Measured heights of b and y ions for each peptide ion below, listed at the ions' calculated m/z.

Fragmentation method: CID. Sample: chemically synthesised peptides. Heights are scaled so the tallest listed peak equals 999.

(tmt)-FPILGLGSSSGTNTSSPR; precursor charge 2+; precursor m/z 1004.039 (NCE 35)
1137.513 <999> [y12] 1307.619 <899> [y14] 870.565 <569> [b6] 700.460 <519> [b4]
757.481 <500> [b5] 1250.597 <360> [y13] 1080.492 <340> [y11] 927.586 <300> [b7]
906.428 <270> [y9] 819.396 <220> [y8] 1420.703 <190> [y15] 1101.651 <160> [b9]
1648.874 <160> [b15] 587.375 <150> [b3] 993.460 <150> [y10] 547.283 <140> [y5]
1188.683 <140> [b10] 661.326 <120> [y6] 1735.906 <110> [b16] 446.236 <100> [y4]
762.374 <100> [y7] 815.923 <100> [y17++] 1561.842 <90> [b14] 1014.619 <80> [b8]
1245.704 <80> [b11] 1346.752 <80> [b12] 1460.795 <80> [b13] 1832.959 <50> [b17]
359.204 <40> [y3] 377.239 <40> [b1] 710.855 <40> [y15++] 1630.839 <40> [y17]
654.313 <30> [y14++] 569.260 <20> [y12++] 1533.787 <20> [y16] 474.291 <10> [b2]
767.397 <10> [y16++]

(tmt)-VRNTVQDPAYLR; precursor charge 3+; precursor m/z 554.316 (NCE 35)
522.303 <999> [y4] 619.356 <589> [y5] 687.372 <110> [b10++] 743.914 <70> [b11++]
605.841 <60> [b9++] 464.282 <40> [b6++] 862.442 <30> [y7] 350.719 <20> [b4++]
400.253 <20> [b5++] 734.383 <20> [y6] 175.119 <10> [y1] 310.182 <10> [y5++]

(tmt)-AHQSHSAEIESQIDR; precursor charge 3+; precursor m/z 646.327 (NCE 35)
539.267 <999> [b8++] 595.809 <683> [b9++] 747.363 <591> [y6] 881.932 <571> [b14++]
618.321 <469> [y5] 660.331 <469> [b10++] 860.447 <438> [y7] 474.746 <296> [b7++]
989.490 <296> [y8] 430.727 <224> [y7++] 439.228 <224> [b6++] 1060.527 <204> [y9]
395.712 <173> [b5++] 767.876 <173> [b12++] 1147.559 <153> [y10] 531.289 <143> [y4]
530.767 <122> [y9++] 824.418 <112> [b13++] 703.847 <102> [b11++] 790.416 <82> [b5]
403.230 <71> [y3] 566.325 <61> [b3] 574.283 <61> [y10++] 290.146 <41> [y2]
327.182 <41> [b4++] 1077.527 <31> [b8] 438.266 <20> [b2] 1190.612 <20> [b9]
1284.618 <20> [y11] 686.329 <10> [y12++] 750.358 <10> [y13++]

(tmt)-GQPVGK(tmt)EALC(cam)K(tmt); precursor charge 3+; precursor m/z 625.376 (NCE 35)
730.439 <999> [y9++] 603.868 <470> [y6++] 577.850 <460> [b7++] 415.250 <290> [b2]
613.369 <270> [b8++] 611.371 <260> [b4] 669.911 <260> [b9++] 720.428 <240> [y4]
536.306 <210> [y2] 849.470 <190> [y5] 376.276 <160> [y1] 513.329 <150> [b6++]
649.390 <150> [y3] 632.378 <130> [y7++] 749.926 <130> [b10++] 287.192 <120> [b1]
681.913 <60> [y8++] 794.468 <60> [y10++] 512.303 <50> [b3] 668.393 <30> [b5]
425.239 <20> [y5++] 1263.750 <20> [y7] 188.642 <10> [y1++]

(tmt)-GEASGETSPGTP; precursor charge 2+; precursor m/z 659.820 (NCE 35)
948.447 <999> [b8] 1203.569 <344> [b11] 371.193 <310> [y4] 631.325 <310> [b5]
559.272 <103> [y6] 861.415 <69> [b7] 274.140 <34> [y3] 458.225 <34> [y5]
574.303 <34> [b4] 745.336 <34> [y8] 760.367 <34> [b6]

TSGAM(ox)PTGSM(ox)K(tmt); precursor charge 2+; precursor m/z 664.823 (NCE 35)
865.465 <999> [y6] 506.754 <180> [y7++] 570.783 <130> [y9++] 464.181 <120> [b5]
433.236 <110> [y6++] 376.276 <60> [y1] 610.343 <60> [y3] 523.311 <50> [y2]
614.299 <40> [y10++] 1012.500 <40> [y7] 768.412 <30> [y5] 317.146 <20> [b4]
384.710 <20> [y5++] 542.272 <20> [y8++]

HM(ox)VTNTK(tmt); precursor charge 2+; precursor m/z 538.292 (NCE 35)
791.482 <999> [y5] 692.414 <739> [y4] 469.763 <569> [y6++] 285.102 <420> [b2]
591.366 <220> [y3] 376.276 <210> [y1] 384.170 <210> [b3] 477.323 <200> [y2]
938.518 <180> [y6] 599.261 <110> [b5] 485.218 <80> [b4] 700.308 <60> [b6]
346.711 <20> [y4++] 300.134 <10> [b5++]

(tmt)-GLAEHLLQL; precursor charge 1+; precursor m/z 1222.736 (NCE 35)
1091.641 <999> [b8] 963.582 <849> [b7] 850.498 <769> [b6] 737.414 <500> [b5]
600.355 <280> [b4] 471.313 <70> [b3] 400.276 <40> [b2] 623.388 <40> [y5]
823.467 <30> [y7] 936.551 <20> [y8] 752.430 <10> [y6]

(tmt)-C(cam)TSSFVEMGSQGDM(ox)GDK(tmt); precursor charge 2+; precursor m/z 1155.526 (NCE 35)
1615.693 <999> [b13] 1040.492 <969> [b7] 376.276 <699> [y1] 911.449 <679> [b6]
695.360 <500> [y4] 812.381 <490> [b5] 1270.561 <440> [y10] 1171.532 <370> [b8]
1399.603 <370> [y11] 1934.777 <300> [b16] 1139.520 <290> [y9] 1315.586 <250> [b10]
1443.645 <240> [b11] 867.408 <230> [y6] 665.313 <190> [b4] 578.281 <140> [b3]
1228.554 <140> [b9] 1500.666 <140> [b12] 1082.499 <130> [y8] 491.303 <120> [y2]
390.201 <100> [b1] 1498.672 <100> [y12] 548.324 <90> [y3] 1645.740 <80> [y13]
810.386 <70> [y5] 1920.852 <70> [y16] 910.406 <60> [y15++] 1732.772 <50> [y14]
1819.750 <50> [b15] 995.467 <40> [y7] 749.839 <30> [y12++] 1762.728 <30> [b14]
823.374 <10> [y13++]

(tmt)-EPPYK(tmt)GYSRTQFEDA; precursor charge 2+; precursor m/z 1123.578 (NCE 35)
944.476 <999> [y14++] 1079.054 <919> [b14++] 1887.944 <110> [y14] 1021.541 <80> [b13++]
359.213 <50> [b1] 883.486 <40> [b11++] 895.949 <40> [y13++] 1173.517 <40> [y10]
768.932 <20> [b9++] 847.423 <20> [y12++] 866.400 <20> [y7] 957.020 <20> [b12++]
1073.640 <20> [b5] 716.382 <10> [b4] 819.456 <10> [b10++] 953.432 <10> [y8]
1530.775 <10> [y11] 1790.891 <10> [y13]

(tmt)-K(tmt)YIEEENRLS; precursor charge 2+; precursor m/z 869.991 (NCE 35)
760.927 <999> [b8++] 747.363 <460> [y6] 817.469 <360> [b9++] 992.618 <300> [b4]
1250.703 <260> [b6] 1121.661 <220> [b5] 489.278 <210> [y4] 587.428 <190> [b1]
1152.553 <180> [y9] 750.491 <150> [b2] 618.321 <140> [y5] 682.877 <120> [b7++]
625.855 <60> [b6++] 989.490 <60> [y8] 1364.746 <50> [b7] 561.334 <40> [b5++]
375.235 <20> [y3] 876.406 <20> [y7]

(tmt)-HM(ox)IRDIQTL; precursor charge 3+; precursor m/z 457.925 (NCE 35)
620.837 <999> [b8++] 570.313 <969> [b7++] 233.150 <242> [y2] 449.742 <121> [b5++]
506.284 <91> [b6++]